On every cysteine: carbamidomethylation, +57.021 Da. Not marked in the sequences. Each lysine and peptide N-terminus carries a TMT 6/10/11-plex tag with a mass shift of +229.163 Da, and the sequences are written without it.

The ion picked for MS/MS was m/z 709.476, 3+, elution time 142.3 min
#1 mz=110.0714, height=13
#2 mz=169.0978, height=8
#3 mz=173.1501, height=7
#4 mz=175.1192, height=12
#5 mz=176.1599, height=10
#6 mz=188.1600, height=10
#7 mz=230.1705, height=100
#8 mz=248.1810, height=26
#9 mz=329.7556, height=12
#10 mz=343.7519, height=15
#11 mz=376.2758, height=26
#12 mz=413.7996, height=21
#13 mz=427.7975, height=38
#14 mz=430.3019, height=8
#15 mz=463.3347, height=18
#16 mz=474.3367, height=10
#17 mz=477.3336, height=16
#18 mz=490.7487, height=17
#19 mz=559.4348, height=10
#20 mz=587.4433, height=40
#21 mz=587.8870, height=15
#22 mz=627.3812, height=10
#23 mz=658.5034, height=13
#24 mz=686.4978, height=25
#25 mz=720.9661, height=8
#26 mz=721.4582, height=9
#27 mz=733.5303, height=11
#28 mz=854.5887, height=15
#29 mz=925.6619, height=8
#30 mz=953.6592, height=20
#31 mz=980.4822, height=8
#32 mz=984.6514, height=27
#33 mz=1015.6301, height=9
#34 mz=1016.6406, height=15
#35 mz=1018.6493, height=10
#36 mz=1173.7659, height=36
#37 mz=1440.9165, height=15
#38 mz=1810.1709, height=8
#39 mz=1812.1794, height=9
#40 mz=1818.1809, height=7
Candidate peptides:
- KVPAVPETLKK, 0.99
Formula: C88[13C]16H180N18[15N]4O23
Calculated mass: 2125.4010 Da
Bond coverage: 6 of 10
Species: Mus musculus
Peak labels:
#1 mz=110.0714, height=13, annotation=unassigned
#2 mz=169.0978, height=8, annotation=unassigned
#3 mz=173.1501, height=7, annotation=unassigned
#4 mz=175.1192, height=12, annotation=unassigned
#5 mz=176.1599, height=10, annotation=unassigned
#6 mz=188.1600, height=10, annotation=unassigned
#7 mz=230.1705, height=100, annotation=tag ion
#8 mz=248.1810, height=26, annotation=unassigned
#9 mz=329.7556, height=12, annotation=unassigned
#10 mz=343.7519, height=15, annotation=b2^2
#11 mz=376.2758, height=26, annotation=y1
#12 mz=413.7996, height=21, annotation=unassigned
#13 mz=427.7975, height=38, annotation=b4^2
#14 mz=430.3019, height=8, annotation=unassigned
#15 mz=463.3347, height=18, annotation=unassigned
#16 mz=474.3367, height=10, annotation=y4^2
#17 mz=477.3336, height=16, annotation=b5^2
#18 mz=490.7487, height=17, annotation=unassigned
#19 mz=559.4348, height=10, annotation=a1
#20 mz=587.4433, height=40, annotation=unassigned
#21 mz=587.8870, height=15, annotation=unassigned
#22 mz=627.3812, height=10, annotation=unassigned
#23 mz=658.5034, height=13, annotation=a2
#24 mz=686.4978, height=25, annotation=b2
#25 mz=720.9661, height=8, annotation=y9^2
#26 mz=721.4582, height=9, annotation=unassigned
#27 mz=733.5303, height=11, annotation=y2
#28 mz=854.5887, height=15, annotation=b4
#29 mz=925.6619, height=8, annotation=a5
#30 mz=953.6592, height=20, annotation=b5
#31 mz=980.4822, height=8, annotation=unassigned
#32 mz=984.6514, height=27, annotation=unassigned
#33 mz=1015.6301, height=9, annotation=unassigned
#34 mz=1016.6406, height=15, annotation=unassigned
#35 mz=1018.6493, height=10, annotation=unassigned
#36 mz=1173.7659, height=36, annotation=y6
#37 mz=1440.9165, height=15, annotation=y9
#38 mz=1810.1709, height=8, annotation=unassigned
#39 mz=1812.1794, height=9, annotation=unassigned
#40 mz=1818.1809, height=7, annotation=unassigned

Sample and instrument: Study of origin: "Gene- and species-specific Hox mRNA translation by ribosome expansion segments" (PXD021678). In terms of species, the sample is from Mus musculus. Sample conditions: strain: C3H/10T1/2; material: cell lysate; extract: 4xS1m aptamer RNA pulldown, RNase A eluate. Proteolytic enzyme: trypsin. Spectra from LTQ Orbitrap Elite, fragmentation method HCD.